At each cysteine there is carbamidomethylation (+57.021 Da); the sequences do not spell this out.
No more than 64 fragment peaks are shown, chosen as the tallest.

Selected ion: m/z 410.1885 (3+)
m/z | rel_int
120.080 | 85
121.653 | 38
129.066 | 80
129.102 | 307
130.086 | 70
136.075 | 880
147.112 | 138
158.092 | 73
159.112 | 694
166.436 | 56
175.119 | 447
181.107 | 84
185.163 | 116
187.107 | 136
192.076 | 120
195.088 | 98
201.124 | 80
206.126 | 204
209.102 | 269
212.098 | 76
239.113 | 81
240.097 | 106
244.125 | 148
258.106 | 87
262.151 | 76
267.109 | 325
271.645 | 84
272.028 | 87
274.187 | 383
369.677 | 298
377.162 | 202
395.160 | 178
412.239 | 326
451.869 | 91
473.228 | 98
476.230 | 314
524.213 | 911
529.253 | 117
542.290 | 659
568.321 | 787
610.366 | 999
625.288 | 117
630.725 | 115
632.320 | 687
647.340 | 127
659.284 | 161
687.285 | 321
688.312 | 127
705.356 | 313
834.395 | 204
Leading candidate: HEQEYMHVR
Confidence in the match: almost certain
PTMs: none
Elemental formula: C52H77N17O16S
Backbone bonds with an ion: 7 of 8
From protein: CHOp24, isoform A (CHOp24, Q9W4K0)
Protein positions: 153-161
Species: Drosophila melanogaster
Measured neutral mass: 1227.544 Da
Residues the ladder does not order: H1-E2
Ions assigned: 136.075 is imm. Y | 158.092 is y1-17 | 175.119 is y1 | 206.126 is y3(2+) | 239.113 is a2 | 267.109 is b2 | 271.645 is y4(2+) | 274.187 is y2 | 377.162 is b3-18 | 395.160 is b3 | 524.213 is b4 | 542.290 is y4 | 659.284 is a5 | 687.285 is b5 | 688.312 is y5-17 | 705.356 is y5 | 834.395 is y6

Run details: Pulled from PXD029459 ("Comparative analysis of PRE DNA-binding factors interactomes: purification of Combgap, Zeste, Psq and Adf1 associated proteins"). Organism(s): Drosophila melanogaster. The sample: strain: S2 cells; material: nuclear extract; extract: immunoprecipitation eluate. Peptides were generated by digestion with trypsin. What were the spectra measured on? Orbitrap Fusion Lumos.